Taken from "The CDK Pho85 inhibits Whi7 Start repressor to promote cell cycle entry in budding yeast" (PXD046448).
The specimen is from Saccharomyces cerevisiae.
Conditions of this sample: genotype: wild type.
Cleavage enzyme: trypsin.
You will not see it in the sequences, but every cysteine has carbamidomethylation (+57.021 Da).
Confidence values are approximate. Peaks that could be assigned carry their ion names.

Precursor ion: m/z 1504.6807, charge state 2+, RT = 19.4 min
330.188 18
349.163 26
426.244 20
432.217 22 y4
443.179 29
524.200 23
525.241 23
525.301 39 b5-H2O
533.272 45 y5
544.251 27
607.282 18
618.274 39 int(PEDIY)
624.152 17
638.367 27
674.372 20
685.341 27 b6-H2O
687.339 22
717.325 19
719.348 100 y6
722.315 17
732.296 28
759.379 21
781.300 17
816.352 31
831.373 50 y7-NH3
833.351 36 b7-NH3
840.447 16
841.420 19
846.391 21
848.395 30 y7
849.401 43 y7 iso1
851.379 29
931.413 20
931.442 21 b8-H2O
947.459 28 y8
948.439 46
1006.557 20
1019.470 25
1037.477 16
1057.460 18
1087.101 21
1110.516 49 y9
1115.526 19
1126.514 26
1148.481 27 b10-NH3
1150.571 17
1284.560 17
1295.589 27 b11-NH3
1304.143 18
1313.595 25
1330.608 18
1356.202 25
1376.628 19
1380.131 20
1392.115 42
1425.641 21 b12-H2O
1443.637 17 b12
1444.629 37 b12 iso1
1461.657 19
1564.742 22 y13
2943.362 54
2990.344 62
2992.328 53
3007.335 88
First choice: QVTLTCM[Oxidation]VTDFMPEDIYVEWTNNGK isolated at M+1
Confidence in the match: strong, 90%
Other possibilities: n/a
Modifications: oxidation on M7
Theoretical neutral mass: 3006.3449 Da
Intensity explained: 37%
Cleavages seen: 7 of 24
Neutral mass: 3007.347 Da (M+1 peak)
Order taken from the database: Q1-M12, P13-I16, N22-K25